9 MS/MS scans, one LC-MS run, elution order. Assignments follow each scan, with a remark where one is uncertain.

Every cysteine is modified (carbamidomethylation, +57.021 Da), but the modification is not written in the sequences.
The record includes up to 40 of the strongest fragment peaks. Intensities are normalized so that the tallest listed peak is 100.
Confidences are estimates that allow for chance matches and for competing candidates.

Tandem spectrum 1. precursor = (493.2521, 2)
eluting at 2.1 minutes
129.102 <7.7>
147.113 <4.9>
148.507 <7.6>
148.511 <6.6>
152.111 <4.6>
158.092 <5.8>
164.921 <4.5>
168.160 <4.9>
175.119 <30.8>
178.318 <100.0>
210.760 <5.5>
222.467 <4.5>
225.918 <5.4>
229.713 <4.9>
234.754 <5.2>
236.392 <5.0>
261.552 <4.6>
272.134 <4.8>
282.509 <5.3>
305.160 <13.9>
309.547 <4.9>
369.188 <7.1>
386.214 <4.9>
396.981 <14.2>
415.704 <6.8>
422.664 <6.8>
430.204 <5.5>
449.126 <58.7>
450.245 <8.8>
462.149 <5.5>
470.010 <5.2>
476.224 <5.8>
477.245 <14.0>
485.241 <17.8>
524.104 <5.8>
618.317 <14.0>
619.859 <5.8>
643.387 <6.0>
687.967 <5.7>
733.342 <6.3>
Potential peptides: unassigned
Measured neutral mass: 984.490 Da

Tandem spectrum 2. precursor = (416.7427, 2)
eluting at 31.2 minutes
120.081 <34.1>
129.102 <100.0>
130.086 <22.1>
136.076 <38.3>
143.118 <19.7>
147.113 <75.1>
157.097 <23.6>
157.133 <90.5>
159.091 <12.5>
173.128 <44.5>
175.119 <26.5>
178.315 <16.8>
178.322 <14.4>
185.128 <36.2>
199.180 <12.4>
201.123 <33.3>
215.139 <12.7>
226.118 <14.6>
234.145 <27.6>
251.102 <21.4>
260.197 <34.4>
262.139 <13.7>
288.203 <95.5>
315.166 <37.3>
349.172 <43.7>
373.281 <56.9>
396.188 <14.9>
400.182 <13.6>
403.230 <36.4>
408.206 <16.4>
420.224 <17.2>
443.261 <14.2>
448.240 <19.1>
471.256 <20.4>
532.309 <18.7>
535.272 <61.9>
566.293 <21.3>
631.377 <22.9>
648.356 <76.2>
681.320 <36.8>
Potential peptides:
1. ALISVSDK, probability 95%
Calculated monoisotopic mass: 831.4702 Da
Precursor mass error: +0.8 ppm
Measured neutral mass: 831.471 Da
Residues the ladder does not order: A1-L2
Peak annotations:
129.102: y1-18
157.133: a2
648.356: y6
147.113: y1
535.272: y5
349.172: y3
185.128: b2
130.086: y1-17
448.240: y4
262.139: y2
Likely also present: VKDAGVDYDLR, charge 3, m/z 417.55; its peaks: y1 175.119, y2 288.203, y3 403.230, b5 471.256, y4 566.293, y5 681.320

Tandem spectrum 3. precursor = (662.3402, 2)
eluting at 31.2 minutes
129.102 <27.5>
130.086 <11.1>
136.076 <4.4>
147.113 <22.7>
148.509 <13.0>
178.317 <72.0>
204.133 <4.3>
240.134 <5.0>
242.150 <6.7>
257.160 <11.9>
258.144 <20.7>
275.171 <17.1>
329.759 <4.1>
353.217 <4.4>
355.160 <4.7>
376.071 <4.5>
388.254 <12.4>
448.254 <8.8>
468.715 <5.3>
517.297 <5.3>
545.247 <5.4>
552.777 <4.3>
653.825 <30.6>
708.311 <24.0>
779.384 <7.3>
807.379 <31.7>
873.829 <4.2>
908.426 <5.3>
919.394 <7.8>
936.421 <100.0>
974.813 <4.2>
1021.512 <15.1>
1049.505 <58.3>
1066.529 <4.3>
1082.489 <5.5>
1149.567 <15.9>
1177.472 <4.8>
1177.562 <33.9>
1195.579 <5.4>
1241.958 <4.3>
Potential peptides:
1. REQMYVELQK, probability 95%
Calculated monoisotopic mass: 1322.6653 Da
Precursor mass error: +0.4 ppm
Measured neutral mass: 1322.666 Da
Residues the ladder does not order: R1-M4
Peak annotations:
936.421: b7
1049.505: b8
1177.562: b9
807.379: b6
653.825: prec-17^2+
129.102: y1-18
708.311: b5
147.113: y1
258.144: y2-17
275.171: y2
1149.567: y9-18
1021.512: a8
388.254: y3
257.160: y2-18
130.086: y1-17
919.394: b7-17
779.384: a6
242.150: int(LQ)
545.247: b4
468.715: b7^2+
517.297: y4
908.426: a7
136.076: imm. Y

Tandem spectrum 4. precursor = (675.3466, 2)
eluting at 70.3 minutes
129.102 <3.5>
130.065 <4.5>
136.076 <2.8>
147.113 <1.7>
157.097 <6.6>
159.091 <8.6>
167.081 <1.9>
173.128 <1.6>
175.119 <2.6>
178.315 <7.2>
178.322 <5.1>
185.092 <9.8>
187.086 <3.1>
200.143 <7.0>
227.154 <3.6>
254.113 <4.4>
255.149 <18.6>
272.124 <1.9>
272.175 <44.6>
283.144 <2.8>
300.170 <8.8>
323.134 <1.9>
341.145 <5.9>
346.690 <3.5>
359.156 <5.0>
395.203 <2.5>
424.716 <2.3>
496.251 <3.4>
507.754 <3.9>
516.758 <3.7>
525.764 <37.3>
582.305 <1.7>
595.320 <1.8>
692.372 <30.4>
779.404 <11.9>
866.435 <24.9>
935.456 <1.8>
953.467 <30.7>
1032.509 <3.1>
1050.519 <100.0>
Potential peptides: unknown
Measured neutral mass: 1348.679 Da

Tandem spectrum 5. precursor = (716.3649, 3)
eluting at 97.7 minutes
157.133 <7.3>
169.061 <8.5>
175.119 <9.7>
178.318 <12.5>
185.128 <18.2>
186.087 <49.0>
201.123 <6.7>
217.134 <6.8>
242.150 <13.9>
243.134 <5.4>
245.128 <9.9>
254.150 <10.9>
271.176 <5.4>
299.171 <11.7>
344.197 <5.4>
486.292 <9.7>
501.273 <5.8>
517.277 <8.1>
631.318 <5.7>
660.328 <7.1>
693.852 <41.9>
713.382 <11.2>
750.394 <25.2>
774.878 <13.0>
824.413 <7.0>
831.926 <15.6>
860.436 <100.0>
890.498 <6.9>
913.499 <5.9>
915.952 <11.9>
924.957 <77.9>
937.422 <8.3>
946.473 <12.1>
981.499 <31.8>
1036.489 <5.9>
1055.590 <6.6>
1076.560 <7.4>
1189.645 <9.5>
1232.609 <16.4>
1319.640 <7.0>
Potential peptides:
1. ANIEGYIGGVGDRDEEALLR, probability 85%
Calculated monoisotopic mass: 2146.0655 Da
Precursor mass error: +3.4 ppm
Measured neutral mass: 2146.073 Da
Residues the ladder does not order: A1-N2, G8-D12, R13-L19
Peak annotations:
860.436: y16^2+
924.957: y17^2+
186.087: b2
693.852: y13^2+
981.499: y18^2+
750.394: y14^2+
185.128: int(AL)
831.926: y15^2+
915.952: y17-18^2+
299.171: b3
713.382: y6-17
175.119: y1
169.061: b2-17
157.133: int(AL-28)
501.273: y8^2+
271.176: a3
243.134: int(IE)

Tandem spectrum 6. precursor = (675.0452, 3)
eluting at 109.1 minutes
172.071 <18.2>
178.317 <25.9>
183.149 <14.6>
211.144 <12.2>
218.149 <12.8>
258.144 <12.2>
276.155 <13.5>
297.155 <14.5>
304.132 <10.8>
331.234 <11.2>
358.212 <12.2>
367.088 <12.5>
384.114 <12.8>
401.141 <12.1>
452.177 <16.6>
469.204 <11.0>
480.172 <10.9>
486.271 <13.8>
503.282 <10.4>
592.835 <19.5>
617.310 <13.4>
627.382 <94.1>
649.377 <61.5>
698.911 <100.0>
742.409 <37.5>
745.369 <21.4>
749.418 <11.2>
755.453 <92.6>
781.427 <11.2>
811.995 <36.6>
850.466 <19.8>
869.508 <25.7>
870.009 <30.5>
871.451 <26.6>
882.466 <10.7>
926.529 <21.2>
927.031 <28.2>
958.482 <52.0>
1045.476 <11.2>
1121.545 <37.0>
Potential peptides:
1. GNNDLLVITRPDVIGGIEK, probability 50%
2. GNNDLLVLTRPDVIGGIEK, probability 50%
I/L variants: identical fragment masses.
Measured neutral mass: 2022.114 Da
Peak annotations (best match):
698.911: y13^2+
755.453: y14^2+
649.377: y12^2+
811.995: y15^2+
870.009: y16^2+ iso1
927.031: y17^2+ iso1
869.508: y16^2+
926.529: y17^2+
592.835: y11^2+
172.071: b2
276.155: y2
384.114: b4-17
258.144: y2-18
401.141: b4
503.282: y5
Likely also present: ASPLFAGMQYSEDPAQIAK, charge 3, m/z 675.33; its peaks: y2 218.149, y3 331.234, y6 627.382, y7 742.409, y8 871.451, y9 958.482, y10 1121.545

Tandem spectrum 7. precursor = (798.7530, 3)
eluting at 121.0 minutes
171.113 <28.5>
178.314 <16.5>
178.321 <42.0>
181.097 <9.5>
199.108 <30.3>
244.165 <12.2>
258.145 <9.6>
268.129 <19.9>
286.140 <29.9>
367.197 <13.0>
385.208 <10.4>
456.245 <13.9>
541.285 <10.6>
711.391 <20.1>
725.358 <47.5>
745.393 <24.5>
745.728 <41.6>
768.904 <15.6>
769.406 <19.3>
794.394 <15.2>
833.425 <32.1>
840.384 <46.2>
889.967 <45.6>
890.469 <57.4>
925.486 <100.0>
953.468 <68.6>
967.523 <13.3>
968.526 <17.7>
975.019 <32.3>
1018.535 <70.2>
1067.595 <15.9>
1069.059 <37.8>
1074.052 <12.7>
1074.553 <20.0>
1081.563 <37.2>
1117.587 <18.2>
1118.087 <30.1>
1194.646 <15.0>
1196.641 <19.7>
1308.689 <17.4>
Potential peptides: unknown
Measured neutral mass: 2393.237 Da

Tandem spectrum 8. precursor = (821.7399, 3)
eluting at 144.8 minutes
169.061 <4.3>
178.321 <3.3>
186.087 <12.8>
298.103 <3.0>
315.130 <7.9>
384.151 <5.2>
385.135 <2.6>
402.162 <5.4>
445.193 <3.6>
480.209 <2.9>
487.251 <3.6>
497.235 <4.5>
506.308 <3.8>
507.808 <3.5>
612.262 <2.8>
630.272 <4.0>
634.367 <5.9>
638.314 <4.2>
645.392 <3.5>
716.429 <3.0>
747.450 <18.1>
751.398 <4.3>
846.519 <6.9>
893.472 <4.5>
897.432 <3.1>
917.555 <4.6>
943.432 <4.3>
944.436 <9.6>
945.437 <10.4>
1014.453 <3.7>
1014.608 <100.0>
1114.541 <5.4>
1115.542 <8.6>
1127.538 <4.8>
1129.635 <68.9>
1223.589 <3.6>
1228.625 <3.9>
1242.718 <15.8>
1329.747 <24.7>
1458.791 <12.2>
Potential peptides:
1. MGPGEVIGESGILSDQAALADFSAK, probability 85%
2. M[Oxidation]GPGEVIGEAGILSDQAALADFSAK, probability 5%
More than one sequence is compatible with the scan.
Calculated monoisotopic mass: 2462.1999 Da
Precursor mass error: -0.8 ppm
Measured neutral mass: 2462.198 Da
Residues the ladder does not order: M1-G11, S14-Q16, A20-K25
Peak annotations (best match):
1127.538: b12
893.472: y9
751.398: y7
638.314: y6
1014.453: b11
1223.589: y12
Likely also present: GQESIDPAVLQALFR, charge 2, m/z 822.44; its peaks: b2 186.087, b3 315.130, b4 402.162, y4 506.308, b6 630.272, y5 634.367, y6 747.450, y7 846.519, b9 897.432, y8 917.555, y9 1014.608, y10 1129.635, y11 1242.718, y12 1329.747, y13 1458.791

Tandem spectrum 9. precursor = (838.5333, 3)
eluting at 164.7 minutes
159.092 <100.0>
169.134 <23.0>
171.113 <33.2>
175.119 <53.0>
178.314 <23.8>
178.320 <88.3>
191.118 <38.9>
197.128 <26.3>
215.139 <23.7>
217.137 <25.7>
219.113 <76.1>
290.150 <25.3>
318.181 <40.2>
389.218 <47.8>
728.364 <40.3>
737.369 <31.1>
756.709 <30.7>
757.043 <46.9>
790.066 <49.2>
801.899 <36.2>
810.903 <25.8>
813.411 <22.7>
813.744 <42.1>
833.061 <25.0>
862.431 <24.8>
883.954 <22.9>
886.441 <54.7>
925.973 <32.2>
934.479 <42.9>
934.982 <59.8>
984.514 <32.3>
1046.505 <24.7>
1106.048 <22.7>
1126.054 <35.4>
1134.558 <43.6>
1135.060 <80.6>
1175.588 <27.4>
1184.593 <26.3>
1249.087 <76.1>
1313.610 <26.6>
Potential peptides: none found
Measured neutral mass: 2512.578 Da

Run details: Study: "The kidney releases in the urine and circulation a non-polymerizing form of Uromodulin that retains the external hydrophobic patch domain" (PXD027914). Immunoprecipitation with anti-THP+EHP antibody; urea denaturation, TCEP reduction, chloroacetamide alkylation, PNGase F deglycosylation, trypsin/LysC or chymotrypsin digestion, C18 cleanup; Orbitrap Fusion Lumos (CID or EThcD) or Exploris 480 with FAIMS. Conditions of this sample: organism: Homo sapiens; method: Orbitrap Fusion Lumos, trypsin digest, EThcD. Proteolysis was carried out with trypsin. Peptide fragmentation: HCD.